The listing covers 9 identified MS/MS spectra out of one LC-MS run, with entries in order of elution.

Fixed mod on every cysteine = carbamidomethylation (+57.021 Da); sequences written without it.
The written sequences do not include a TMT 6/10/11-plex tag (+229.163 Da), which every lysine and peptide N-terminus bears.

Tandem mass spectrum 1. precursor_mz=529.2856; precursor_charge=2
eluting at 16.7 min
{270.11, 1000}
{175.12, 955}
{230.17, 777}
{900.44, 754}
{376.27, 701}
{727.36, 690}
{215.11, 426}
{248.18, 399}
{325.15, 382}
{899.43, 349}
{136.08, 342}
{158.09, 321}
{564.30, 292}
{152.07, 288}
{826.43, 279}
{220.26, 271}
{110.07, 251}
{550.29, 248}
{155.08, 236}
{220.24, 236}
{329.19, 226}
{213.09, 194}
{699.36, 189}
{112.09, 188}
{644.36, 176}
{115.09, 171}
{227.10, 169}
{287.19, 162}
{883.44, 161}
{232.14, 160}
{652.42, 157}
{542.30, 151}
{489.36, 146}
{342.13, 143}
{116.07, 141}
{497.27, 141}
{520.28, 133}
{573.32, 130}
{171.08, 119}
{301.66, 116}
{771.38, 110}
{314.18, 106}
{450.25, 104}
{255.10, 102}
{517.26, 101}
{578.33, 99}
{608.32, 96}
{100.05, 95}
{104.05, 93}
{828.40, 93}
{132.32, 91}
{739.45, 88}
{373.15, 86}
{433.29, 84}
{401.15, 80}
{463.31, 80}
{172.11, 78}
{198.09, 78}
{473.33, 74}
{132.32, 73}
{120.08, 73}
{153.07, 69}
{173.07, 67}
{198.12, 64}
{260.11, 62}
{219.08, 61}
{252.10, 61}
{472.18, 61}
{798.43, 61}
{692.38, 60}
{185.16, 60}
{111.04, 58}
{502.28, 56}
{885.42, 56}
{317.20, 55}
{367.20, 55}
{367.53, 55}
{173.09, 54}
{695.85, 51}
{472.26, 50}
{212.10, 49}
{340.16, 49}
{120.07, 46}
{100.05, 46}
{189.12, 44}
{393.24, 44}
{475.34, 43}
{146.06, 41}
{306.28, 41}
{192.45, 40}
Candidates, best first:
1. GYGGYVGR - confident
Interpreted peaks: 112.09 is imm. R-17 | 136.08 is imm. Y | 158.09 is y(1)-17 | 175.12 is y(1) | 215.11 is y(2)-17 | 230.17 is intact tag | 232.14 is y(2) | 287.19 is b(1) | 314.18 is y(3)-17 | 450.25 is b(2) | 520.28 is parent-18^2+ | 564.30 is b(4) | 608.32 is y(6) | 699.36 is a(5) | 727.36 is b(5) | 771.38 is y(7) | 798.43 is a(6) | 826.43 is b(6) | 883.44 is b(7)

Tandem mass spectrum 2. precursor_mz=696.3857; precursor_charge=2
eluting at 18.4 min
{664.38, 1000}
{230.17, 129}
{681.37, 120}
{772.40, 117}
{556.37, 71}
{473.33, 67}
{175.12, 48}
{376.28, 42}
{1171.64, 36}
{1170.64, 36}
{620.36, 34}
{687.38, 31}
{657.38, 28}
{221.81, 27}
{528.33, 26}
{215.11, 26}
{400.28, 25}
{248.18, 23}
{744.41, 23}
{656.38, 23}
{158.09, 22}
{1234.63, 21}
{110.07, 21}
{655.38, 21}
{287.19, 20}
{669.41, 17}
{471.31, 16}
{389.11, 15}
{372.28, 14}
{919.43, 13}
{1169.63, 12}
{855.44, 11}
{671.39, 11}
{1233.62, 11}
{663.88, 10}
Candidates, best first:
1. GLQEDM[+15.9949]PK - confident
Interpreted peaks: 230.17 is intact tag | 287.19 is b(1) | 372.28 is a(2) | 376.28 is y(1) | 400.28 is b(2) | 473.33 is y(2) | 528.33 is b(3) | 556.37 is y(3)-64 | 620.36 is y(3) | 657.38 is b(4) | 664.38 is parent-64^2+ | 671.39 is y(4)-64 | 687.38 is parent-18^2+ | 744.41 is a(5) | 772.40 is b(5) | 855.44 is b(6)-64 | 919.43 is b(6)

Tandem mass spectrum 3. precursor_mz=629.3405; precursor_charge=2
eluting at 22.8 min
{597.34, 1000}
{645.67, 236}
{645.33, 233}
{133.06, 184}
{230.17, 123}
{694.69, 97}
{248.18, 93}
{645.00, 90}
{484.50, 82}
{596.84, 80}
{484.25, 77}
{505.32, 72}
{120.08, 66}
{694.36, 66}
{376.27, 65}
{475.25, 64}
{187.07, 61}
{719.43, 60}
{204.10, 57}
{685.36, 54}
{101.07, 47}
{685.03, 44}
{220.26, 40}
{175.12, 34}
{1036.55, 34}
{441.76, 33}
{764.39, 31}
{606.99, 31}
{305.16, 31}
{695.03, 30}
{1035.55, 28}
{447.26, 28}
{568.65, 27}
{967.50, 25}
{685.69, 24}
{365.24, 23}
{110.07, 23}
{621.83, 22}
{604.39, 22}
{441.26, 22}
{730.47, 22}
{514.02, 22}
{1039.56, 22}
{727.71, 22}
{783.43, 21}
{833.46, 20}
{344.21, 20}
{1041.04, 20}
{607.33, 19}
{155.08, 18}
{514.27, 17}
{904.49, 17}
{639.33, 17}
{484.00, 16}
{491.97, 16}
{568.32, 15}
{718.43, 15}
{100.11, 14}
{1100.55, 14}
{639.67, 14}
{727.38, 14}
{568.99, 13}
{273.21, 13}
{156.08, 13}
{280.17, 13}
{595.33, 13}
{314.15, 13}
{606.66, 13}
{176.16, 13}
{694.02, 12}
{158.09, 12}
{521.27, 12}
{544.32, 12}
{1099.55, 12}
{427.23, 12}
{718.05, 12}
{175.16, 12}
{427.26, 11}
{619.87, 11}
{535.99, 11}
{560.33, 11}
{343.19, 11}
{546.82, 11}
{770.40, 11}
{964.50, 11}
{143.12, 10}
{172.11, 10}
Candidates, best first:
1. GGMPM[+15.9949]YK - fairly confident
Interpreted peaks: 230.17 is intact tag | 344.21 is b(2) | 376.27 is y(1) | 447.26 is a(3) | 475.25 is b(3) | 597.34 is parent-64^2+ | 719.43 is y(4)-64 | 783.43 is y(4)

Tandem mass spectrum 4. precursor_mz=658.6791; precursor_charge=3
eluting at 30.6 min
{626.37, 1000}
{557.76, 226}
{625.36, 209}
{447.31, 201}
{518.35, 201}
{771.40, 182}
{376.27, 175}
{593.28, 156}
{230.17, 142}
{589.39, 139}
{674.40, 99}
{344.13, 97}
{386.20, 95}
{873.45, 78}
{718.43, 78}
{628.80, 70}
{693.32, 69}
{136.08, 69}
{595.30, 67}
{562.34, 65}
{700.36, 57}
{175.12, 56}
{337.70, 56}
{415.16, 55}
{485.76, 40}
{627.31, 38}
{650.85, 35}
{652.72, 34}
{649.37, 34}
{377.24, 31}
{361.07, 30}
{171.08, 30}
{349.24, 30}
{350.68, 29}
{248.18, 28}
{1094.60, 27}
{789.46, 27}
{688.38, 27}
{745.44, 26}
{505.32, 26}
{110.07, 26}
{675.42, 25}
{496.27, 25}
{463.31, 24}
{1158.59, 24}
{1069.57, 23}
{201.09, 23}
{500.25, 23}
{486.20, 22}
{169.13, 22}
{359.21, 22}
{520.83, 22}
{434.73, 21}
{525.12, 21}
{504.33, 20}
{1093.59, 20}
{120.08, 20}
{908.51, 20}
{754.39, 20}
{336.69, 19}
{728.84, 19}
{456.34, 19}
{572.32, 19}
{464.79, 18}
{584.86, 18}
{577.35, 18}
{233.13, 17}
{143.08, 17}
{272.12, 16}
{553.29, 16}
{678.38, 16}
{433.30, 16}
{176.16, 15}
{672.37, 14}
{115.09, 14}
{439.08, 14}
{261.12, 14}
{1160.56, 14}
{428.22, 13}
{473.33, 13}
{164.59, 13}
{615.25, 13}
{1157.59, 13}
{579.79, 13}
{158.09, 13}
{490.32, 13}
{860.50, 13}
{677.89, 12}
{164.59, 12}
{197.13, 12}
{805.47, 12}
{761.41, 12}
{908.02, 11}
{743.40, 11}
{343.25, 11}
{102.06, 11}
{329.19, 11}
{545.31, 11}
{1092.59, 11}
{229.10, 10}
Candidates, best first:
1. EHGFAPMDAAEAAAK - confident
Interpreted peaks: 102.06 is imm. E | 110.07 is imm. H | 120.08 is imm. F | 230.17 is intact tag | 272.12 is int(AAE) | 344.13 is int(PMD) | 350.68 is b(4)^2+ | 359.21 is b(1) | 376.27 is y(1) | 386.20 is b(5)^2+ | 415.16 is int(APMD) | 434.73 is b(6)^2+ | 447.31 is y(2) | 486.20 is int(PMDAA) | 496.27 is b(2) | 500.25 is b(7)^2+ | 518.35 is y(3) | 553.29 is b(3) | 557.76 is b(8)^2+ | 589.39 is y(4) | 593.28 is b(9)^2+ | 615.25 is int(PMDAAE) | 628.80 is b(10)^2+ | 672.37 is a(4) | 693.32 is b(11)^2+ | 700.36 is b(4) | 718.43 is y(5) | 728.84 is b(12)^2+ | 743.40 is a(5) | 771.40 is b(5) | 789.46 is y(6) | 860.50 is y(7)

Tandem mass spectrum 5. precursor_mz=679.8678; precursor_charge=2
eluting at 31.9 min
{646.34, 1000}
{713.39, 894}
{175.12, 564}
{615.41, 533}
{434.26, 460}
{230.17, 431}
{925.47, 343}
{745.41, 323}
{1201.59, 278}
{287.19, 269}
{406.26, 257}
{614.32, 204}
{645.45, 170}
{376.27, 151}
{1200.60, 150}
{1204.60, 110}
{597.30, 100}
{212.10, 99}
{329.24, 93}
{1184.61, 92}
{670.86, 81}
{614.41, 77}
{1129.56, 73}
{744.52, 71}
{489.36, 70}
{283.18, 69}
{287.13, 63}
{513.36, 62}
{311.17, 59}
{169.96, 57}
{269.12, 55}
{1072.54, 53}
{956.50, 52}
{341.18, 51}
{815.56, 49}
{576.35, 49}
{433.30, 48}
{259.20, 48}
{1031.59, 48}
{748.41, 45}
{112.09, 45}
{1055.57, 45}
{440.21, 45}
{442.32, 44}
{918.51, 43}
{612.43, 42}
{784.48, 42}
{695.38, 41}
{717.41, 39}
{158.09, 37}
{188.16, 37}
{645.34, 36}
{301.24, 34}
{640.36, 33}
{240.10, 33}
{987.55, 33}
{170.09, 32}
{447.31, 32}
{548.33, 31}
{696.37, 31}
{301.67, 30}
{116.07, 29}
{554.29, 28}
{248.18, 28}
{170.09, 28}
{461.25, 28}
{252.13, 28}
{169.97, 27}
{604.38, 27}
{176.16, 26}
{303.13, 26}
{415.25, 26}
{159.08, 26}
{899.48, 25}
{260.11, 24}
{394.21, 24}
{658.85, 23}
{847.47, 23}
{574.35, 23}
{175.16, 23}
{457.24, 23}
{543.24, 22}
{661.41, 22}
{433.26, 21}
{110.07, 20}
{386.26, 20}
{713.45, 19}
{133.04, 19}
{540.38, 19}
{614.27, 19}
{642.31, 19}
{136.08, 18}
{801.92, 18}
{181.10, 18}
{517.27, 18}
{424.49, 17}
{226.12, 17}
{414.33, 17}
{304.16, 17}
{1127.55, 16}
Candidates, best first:
1. GFPDVPGGVER - confident
Interpreted peaks: 112.09 is imm. R-17 | 158.09 is y(1)-17 | 175.12 is y(1) | 212.10 is int(PGG) | 230.17 is intact tag | 259.20 is a(1) | 287.13 is y(2)-17 | 287.19 is b(1) | 304.16 is y(2) | 311.17 is int(VPGG) | 406.26 is a(2) | 434.26 is b(2) | 440.21 is int(PGGVE) | 517.27 is y(5) | 597.30 is y(6)-17 | 614.32 is y(6) | 646.34 is b(4) | 670.86 is parent-18^2+ | 695.38 is y(7)-18 | 696.37 is y(7)-17 | 713.39 is y(7) | 717.41 is a(5) | 745.41 is b(5) | 899.48 is b(7) | 925.47 is y(9) | 956.50 is b(8) | 1055.57 is b(9) | 1072.54 is y(10) | 1184.61 is b(10)

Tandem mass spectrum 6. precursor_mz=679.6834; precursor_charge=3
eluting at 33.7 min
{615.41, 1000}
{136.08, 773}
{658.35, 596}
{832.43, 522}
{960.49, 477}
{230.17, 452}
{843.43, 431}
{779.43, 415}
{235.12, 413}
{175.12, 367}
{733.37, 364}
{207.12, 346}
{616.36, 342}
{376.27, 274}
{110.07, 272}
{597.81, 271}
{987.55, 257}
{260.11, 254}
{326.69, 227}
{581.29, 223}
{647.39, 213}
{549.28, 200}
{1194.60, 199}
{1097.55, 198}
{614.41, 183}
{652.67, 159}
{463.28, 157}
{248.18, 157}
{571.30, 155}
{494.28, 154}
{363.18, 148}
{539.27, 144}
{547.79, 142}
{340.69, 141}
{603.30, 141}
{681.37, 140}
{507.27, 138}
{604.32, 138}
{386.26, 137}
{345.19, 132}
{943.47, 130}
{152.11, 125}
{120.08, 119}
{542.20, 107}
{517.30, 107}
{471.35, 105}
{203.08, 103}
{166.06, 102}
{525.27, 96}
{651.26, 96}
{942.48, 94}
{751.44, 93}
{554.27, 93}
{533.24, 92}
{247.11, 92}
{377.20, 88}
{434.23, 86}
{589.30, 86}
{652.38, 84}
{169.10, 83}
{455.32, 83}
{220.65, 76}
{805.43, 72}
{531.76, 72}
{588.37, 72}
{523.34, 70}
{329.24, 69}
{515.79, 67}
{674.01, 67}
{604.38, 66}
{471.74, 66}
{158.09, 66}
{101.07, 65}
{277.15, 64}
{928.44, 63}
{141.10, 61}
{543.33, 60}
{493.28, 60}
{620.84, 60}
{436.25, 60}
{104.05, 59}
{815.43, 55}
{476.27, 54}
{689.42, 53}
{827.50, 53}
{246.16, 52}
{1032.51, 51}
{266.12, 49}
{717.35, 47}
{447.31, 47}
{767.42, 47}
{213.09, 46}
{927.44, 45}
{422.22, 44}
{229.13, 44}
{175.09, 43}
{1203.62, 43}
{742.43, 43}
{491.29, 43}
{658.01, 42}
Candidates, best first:
1. GM[+15.9949]FVYPHQVEQVMAR - confident
Interpreted peaks: 101.07 is imm. Q | 104.05 is imm. M | 110.07 is imm. H | 120.08 is imm. F | 136.08 is imm. Y | 158.09 is y(1)-17 | 175.12 is y(1) | 229.13 is y(2)-17 | 230.17 is intact tag | 246.16 is y(2) | 363.18 is int(PHQ) | 377.20 is y(3) | 434.23 is b(2) | 471.74 is y(8)-18^2+ | 476.27 is y(4) | 517.30 is b(3)-64 | 539.27 is b(7)^2+ | 549.28 is y(9)^2+ | 581.29 is b(3) | 589.30 is y(10)-17^2+ | 597.81 is y(10)^2+ | 603.30 is b(8)^2+ | 604.32 is y(5) | 616.36 is b(4)-64 | 658.35 is parent-64^3+ | 674.01 is parent-17^3+ | 717.35 is b(10)^2+ | 733.37 is y(6) | 779.43 is b(5)-64 | 815.43 is a(5) | 832.43 is y(7) | 843.43 is b(5) | 942.48 is y(8)-18 | 943.47 is y(8)-17 | 960.49 is y(8) | 1097.55 is y(9) | 1194.60 is y(10)

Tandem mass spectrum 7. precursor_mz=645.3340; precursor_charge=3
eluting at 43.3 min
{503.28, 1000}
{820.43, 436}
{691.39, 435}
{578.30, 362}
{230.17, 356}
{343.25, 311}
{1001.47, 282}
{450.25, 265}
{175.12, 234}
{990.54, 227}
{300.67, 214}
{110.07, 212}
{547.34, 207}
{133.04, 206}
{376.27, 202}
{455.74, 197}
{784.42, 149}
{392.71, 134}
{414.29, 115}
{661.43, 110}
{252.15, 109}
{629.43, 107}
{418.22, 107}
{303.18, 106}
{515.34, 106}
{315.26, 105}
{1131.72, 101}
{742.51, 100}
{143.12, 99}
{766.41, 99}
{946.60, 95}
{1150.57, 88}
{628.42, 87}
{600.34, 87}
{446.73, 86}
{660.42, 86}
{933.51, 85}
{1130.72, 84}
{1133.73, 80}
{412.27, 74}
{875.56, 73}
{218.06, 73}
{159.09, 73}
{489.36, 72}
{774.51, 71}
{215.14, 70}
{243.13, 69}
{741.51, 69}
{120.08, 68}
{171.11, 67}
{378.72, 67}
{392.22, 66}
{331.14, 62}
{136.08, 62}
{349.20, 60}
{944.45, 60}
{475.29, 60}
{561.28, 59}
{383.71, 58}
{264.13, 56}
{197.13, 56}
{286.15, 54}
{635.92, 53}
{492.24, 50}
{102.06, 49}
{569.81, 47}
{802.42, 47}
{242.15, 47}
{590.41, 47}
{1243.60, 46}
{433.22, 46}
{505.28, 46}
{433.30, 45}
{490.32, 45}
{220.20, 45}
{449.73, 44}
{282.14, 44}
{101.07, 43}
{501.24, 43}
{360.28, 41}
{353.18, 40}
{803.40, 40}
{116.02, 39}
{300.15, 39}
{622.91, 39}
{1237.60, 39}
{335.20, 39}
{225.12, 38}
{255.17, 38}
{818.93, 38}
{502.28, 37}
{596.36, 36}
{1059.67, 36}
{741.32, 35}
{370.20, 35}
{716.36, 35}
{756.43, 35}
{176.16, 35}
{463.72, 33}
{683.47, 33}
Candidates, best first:
1. LCPPSCGLEIQFQR - confident
Interpreted peaks: 101.07 is imm. Q | 102.06 is imm. E | 120.08 is imm. F | 133.04 is imm. C(cam) | 143.12 is int(GL-28) | 171.11 is int(GL) | 175.12 is y(1) | 215.14 is int(LE-28) | 218.06 is int(CG) | 225.12 is int(LE-18) | 230.17 is intact tag | 242.15 is int(IQ) | 243.13 is int(LE) | 264.13 is int(PPS-18) | 282.14 is int(PPS) | 286.15 is y(2)-17 | 300.15 is int(GLE) | 303.18 is y(2) | 315.26 is a(1) | 331.14 is int(CGL) | 343.25 is b(1) | 433.22 is y(3)-17 | 450.25 is y(3) | 475.29 is a(2) | 503.28 is b(2) | 561.28 is y(4)-17 | 578.30 is y(4) | 600.34 is b(3) | 691.39 is y(5) | 716.36 is y(12)^2+ | 756.43 is a(5) | 766.41 is b(5)-18 | 784.42 is b(5) | 802.42 is y(6)-18 | 803.40 is y(6)-17 | 820.43 is y(6) | 933.51 is y(7) | 944.45 is b(6) | 990.54 is y(8) | 1001.47 is b(7) | 1150.57 is y(9) | 1237.60 is y(10) | 1243.60 is b(9)

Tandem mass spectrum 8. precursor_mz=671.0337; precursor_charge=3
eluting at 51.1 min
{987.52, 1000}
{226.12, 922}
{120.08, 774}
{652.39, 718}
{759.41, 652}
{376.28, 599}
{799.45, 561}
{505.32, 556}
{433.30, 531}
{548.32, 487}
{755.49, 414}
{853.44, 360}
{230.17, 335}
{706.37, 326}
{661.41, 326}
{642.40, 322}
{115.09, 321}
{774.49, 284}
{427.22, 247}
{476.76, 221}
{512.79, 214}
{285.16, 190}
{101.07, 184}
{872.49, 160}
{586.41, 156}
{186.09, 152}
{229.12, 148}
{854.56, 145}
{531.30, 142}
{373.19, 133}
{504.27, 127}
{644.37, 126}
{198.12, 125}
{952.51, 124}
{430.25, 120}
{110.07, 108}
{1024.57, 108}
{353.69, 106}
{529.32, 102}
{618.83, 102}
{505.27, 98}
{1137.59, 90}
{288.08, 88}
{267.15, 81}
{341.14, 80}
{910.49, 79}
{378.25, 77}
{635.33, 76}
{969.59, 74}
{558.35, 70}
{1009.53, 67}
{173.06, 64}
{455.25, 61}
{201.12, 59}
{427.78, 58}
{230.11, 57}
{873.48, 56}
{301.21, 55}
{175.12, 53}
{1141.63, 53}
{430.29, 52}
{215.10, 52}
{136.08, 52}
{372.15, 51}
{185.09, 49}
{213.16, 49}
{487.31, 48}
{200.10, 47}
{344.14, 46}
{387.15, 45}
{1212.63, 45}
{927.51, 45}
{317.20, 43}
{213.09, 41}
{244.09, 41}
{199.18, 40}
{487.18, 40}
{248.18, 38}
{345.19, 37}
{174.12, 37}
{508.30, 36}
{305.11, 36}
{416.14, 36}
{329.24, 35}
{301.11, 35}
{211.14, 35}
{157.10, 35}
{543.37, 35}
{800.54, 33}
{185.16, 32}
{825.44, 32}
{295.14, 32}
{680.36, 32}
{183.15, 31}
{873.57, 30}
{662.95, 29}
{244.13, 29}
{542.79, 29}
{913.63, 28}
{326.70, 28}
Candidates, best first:
1. AETLDIDPQFFEK - confident
Interpreted peaks: 101.07 is imm. Q | 120.08 is imm. F | 230.17 is intact tag | 301.21 is b(1) | 326.70 is y(3)^2+ | 341.14 is int(DPQ) | 344.14 is int(DID) | 373.19 is int(PQF) | 376.28 is y(1) | 430.25 is b(2) | 455.25 is y(5)-18^2+ | 487.31 is y(2)-18 | 504.27 is y(6)-17^2+ | 505.32 is y(2) | 512.79 is y(6)^2+ | 531.30 is b(3) | 652.39 is y(3) | 759.41 is b(5) | 799.45 is y(4) | 872.49 is b(6) | 910.49 is y(5)-17 | 927.51 is y(5) | 987.52 is b(7) | 1024.57 is y(6) | 1212.63 is b(9)
Likely co-fragmented peptide: SILTIPLK, charge 2, m/z 671.96; its peaks: 430.29 is b(2) | 543.37 is b(3) | 586.41 is y(3) | 800.54 is y(5) | 854.56 is b(6) | 913.63 is y(6)

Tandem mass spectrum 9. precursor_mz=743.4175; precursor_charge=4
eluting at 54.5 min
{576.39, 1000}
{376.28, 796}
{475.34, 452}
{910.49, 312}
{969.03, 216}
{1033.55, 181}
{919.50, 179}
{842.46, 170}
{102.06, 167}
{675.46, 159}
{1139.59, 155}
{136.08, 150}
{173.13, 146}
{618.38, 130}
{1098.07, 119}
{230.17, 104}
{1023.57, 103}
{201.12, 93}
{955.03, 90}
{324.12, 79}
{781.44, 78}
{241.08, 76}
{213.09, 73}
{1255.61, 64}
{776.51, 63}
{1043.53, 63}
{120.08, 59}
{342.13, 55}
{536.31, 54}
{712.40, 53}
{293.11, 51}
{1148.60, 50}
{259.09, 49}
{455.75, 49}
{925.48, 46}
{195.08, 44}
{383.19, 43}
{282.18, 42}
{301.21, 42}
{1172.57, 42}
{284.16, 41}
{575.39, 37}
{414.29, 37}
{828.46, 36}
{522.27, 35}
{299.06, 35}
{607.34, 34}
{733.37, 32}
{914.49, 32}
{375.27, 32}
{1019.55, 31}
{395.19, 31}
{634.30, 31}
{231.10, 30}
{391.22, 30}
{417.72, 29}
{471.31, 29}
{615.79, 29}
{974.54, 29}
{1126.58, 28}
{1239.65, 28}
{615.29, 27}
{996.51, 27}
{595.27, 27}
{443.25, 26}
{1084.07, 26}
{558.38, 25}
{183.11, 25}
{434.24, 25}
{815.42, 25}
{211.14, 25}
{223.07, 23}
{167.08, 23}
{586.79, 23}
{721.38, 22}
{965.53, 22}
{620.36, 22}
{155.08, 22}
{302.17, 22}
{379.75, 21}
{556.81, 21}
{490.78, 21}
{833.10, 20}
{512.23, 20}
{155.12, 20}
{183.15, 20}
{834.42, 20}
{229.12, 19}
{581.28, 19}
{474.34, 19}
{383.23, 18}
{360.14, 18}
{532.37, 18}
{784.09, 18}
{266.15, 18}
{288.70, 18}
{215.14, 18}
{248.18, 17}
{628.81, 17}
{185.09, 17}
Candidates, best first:
1. ALGFYEIPFRPYPGVEETVTVK - confident
Interpreted peaks: 102.06 is imm. E | 120.08 is imm. F | 136.08 is imm. Y | 155.08 is int(PG) | 173.13 is int(TV-28) | 183.11 is int(TV-18) | 183.15 is int(IP-28) | 201.12 is int(TV) | 211.14 is int(IP) | 213.09 is int(ET-18) | 229.12 is int(VE) | 230.17 is intact tag | 231.10 is int(ET) | 241.08 is int(EE-18) | 259.09 is int(EE) | 284.16 is int(TVT-18) | 288.70 is y(3)^2+ | 293.11 is int(YE) | 301.21 is b(1) | 302.17 is int(TVT) | 342.13 is int(EET-18) | 360.14 is int(EET) | 376.28 is y(1) | 379.75 is y(5)-18^2+ | 383.19 is int(PGVE) | 414.29 is b(2) | 471.31 is b(3) | 475.34 is y(2) | 512.23 is int(PGVEE) | 558.38 is y(3)-18 | 576.39 is y(3) | 618.38 is b(4) | 675.46 is y(4) | 712.40 is b(10)^2+ | 776.51 is y(5) | 781.44 is b(5) | 842.46 is b(12)^2+ | 910.49 is b(6) | 919.50 is b(14)^2+ | 965.53 is y(15)-18^2+ | 969.03 is b(15)^2+ | 974.54 is y(15)^2+ | 1023.57 is b(7) | 1033.55 is b(16)^2+ | 1098.07 is b(17)^2+ | 1139.59 is b(18)-18^2+ | 1148.60 is b(18)^2+ | 1239.65 is b(20)-18^2+

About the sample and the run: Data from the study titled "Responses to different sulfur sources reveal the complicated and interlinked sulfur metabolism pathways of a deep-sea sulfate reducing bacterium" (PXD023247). The sample material stems from Oceanidesulfovibrio marinus. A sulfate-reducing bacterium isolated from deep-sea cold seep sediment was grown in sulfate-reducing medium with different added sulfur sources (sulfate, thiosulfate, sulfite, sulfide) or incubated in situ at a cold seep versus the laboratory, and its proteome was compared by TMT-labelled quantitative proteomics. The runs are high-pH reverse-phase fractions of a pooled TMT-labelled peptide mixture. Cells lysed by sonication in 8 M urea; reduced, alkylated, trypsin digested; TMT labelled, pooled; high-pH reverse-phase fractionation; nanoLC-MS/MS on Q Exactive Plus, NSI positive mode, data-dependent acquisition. Recorded for this sample: run type: fraction series; strain: CS1; material: cells. The peptides result from digestion with trypsin. Note that the data were acquired on Q Exactive Plus with HCD fragmentation.